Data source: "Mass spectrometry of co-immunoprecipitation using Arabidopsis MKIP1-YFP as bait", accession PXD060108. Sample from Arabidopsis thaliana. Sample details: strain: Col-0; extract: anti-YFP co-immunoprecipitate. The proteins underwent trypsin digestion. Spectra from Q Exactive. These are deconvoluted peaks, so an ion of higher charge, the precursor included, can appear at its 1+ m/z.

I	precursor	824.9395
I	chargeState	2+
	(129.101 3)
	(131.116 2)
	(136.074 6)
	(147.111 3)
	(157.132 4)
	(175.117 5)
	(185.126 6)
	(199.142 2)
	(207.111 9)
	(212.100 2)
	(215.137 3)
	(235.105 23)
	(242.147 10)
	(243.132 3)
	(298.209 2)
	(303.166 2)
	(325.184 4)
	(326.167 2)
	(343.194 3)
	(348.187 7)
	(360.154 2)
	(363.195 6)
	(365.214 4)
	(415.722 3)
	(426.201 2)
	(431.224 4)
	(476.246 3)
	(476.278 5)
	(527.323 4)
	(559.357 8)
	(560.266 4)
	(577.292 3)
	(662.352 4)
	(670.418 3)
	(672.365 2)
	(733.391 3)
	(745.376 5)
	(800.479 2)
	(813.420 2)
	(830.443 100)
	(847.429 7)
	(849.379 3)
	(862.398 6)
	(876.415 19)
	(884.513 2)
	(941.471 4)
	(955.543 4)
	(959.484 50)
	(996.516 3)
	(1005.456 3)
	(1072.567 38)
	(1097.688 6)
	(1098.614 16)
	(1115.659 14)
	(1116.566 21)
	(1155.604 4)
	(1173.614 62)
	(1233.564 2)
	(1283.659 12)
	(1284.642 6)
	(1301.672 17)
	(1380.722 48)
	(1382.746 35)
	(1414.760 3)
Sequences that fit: {"YALQTLEPAWITSR": 0.99}
Modifications: none
Molecular formula: C76H117N19O22
Precursor error: +1.4 ppm
Intensity explained: 63%
Bond coverage: 11 of 13
Order taken from the database: Y1-A2, T12-S13
Assignments: 136.074 [Imm-Y], 157.132 [AL-CO internal], 175.117 [y1], 185.126 [AL internal], 207.111 [a2], 215.137 [TL internal], 235.105 [b2], 242.147 [LQ internal], 243.132 [LE internal], 325.184 [LQT-H2O internal], 343.194 [LQT internal], 348.187 [b3], 363.195 [y3], 415.722 [y7^2], 476.246 [b4], 476.278 [y4], 560.266 [b5-NH3], 577.292 [b5], 662.352 [y5], 672.365 [b6-H2O], 733.391 [y6], 813.420 [y7-NH3], 830.443 [y7], 941.471 [y8-H2O], 959.484 [y8], 1072.567 [y9], 1155.604 [y10-H2O], 1173.614 [y10], 1283.659 [y11-H2O], 1284.642 [y11-NH3], 1301.672 [y11], 1414.760 [y12]